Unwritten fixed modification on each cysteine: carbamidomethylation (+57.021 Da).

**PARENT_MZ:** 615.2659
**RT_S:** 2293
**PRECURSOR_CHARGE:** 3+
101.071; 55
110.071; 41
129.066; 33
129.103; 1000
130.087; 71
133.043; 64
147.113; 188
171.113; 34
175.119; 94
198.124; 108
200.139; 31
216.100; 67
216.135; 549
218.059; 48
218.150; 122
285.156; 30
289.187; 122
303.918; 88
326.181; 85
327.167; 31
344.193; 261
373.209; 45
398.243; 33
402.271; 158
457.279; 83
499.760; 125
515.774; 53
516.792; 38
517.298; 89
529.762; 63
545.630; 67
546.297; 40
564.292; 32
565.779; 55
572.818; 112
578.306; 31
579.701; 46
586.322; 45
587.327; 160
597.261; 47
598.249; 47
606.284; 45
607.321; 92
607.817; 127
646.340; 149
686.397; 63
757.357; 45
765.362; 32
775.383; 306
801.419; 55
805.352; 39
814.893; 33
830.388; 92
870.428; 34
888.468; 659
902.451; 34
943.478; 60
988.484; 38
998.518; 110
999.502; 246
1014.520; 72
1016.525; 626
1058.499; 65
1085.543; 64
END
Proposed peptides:
- CGQSEHSPCDVGNLQR | strong, 90%
Mods: only the fixed ones
Formula: C71H114N26O28S2
Calculated monoisotopic mass: 1842.7737 Da
Error: +1.2 ppm
Matched intensity: 10%
Bond coverage: 6 of 15
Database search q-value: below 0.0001
Neutral mass: 1842.776 Da
Stretches of unproven order: C1-G2, Q3-S7, P8-C9, G12-Q15
Explained peaks:
587.327 → y5
175.119 → y1
1058.499 → y9
133.043 → a1
529.762 → y9 2+
686.397 → y6
801.419 → y7
101.071 → imm. Q
218.059 → b2
579.701 → b10 2+
110.071 → imm. H
805.352 → y14-NH3 2+

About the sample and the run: Organism of origin: Mus musculus. The sample: genotype: wild type; health: healthy. Protein digestion was performed with trypsin. Spectra were recorded on Q Exactive HF-X using HCD fragmentation.